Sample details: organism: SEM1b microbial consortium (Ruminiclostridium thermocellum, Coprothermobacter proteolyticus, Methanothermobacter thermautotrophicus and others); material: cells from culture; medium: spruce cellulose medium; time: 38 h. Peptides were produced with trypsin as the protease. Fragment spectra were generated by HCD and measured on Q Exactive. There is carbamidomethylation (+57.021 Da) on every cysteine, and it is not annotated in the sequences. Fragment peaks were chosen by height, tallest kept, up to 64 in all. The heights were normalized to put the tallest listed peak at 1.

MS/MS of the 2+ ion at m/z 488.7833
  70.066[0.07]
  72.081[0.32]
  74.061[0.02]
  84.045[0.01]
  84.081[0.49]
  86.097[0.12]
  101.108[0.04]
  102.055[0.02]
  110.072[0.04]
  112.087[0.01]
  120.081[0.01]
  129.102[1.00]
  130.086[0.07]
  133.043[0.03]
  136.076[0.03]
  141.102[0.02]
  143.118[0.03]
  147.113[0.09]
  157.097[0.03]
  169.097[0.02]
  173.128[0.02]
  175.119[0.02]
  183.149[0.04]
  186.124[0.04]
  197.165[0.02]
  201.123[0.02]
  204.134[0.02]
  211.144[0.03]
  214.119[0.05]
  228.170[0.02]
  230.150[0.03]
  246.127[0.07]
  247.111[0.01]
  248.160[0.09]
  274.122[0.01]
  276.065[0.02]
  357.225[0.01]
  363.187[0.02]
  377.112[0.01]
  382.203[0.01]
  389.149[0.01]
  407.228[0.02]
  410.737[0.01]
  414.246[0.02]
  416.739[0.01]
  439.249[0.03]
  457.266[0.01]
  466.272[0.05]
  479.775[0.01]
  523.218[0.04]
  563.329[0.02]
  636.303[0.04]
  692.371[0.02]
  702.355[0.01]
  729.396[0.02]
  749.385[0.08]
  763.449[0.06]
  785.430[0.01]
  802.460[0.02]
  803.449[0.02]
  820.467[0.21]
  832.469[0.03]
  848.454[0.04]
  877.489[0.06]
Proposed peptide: KVILCDTK
Chance of being right: 90%
Elemental formula: C42H77N11O13S
Theoretical neutral mass: 975.5423 Da
Mass error: +10.0 ppm
Share of listed intensity explained: 67%
Protein match: Malic protein NAD-binding protein (Cthe_0344, A3DCA3)
Position in protein: 210-217
Organism: Acetivibrio thermocellus
Peak labels: 72.081 (immonium V), 74.061 (immonium T), 84.081 (immonium K-NH3), 86.097 (immonium L/I), 101.108 (a1+), 129.102 (y1-H2O+), 130.086 (y1-NH3+), 133.043 (immonium C(cam)), 147.113 (y1+), 211.144 (b2-NH3+), 228.170 (b2+), 230.150 (y2-H2O+), 248.160 (y2+), 363.187 (y3+), 377.112 (CDT internal), 389.149 (LCD internal), 479.775 (precursor-H2O++), 523.218 (y4+), 636.303 (y5+), 729.396 (b6+), 749.385 (y6+), 848.454 (y7+)